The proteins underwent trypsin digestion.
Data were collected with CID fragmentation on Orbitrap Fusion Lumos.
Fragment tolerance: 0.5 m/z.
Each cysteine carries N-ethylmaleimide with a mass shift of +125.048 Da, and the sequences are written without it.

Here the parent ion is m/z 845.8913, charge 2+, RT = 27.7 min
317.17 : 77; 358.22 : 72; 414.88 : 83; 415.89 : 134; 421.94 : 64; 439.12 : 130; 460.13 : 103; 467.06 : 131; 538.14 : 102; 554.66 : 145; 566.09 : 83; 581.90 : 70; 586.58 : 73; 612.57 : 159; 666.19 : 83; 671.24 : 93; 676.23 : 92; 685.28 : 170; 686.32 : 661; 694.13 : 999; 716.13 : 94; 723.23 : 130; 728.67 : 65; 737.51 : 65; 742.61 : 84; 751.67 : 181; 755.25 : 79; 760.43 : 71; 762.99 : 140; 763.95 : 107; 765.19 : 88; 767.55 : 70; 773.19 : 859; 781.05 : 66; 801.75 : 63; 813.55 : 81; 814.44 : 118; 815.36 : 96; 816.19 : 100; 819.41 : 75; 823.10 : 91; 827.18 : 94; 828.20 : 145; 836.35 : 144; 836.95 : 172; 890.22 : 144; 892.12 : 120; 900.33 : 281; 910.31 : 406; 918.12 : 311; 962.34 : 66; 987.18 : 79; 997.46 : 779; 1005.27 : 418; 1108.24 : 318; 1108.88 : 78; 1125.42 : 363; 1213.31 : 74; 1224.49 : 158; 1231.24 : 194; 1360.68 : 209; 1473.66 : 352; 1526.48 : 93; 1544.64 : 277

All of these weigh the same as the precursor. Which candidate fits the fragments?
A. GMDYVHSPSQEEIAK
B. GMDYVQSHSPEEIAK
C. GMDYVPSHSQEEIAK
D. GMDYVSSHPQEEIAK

B fits best.

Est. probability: 0.99
Peak labels: 439.12 a4 | 460.13 y4 | 467.06 b4 | 538.14 a5 | 566.09 b5 | 666.19 a6 | 676.23 b6-H2O | 686.32 y6 | 694.13 b6 | 751.67 y13²⁺ | 755.25 y7-H2O | 773.19 y7 | 781.05 b7 | 836.95 p-H2O²⁺ | 890.22 a8 | 900.33 b8-H2O | 910.31 y8 | 918.12 b8 | 987.18 b9-H2O | 997.46 y9 | 1005.27 b9 | 1125.42 y10 | 1213.31 b11-H2O | 1224.49 y11 | 1231.24 b11 | 1473.66 b13 | 1526.48 b14-H2O | 1544.64 b14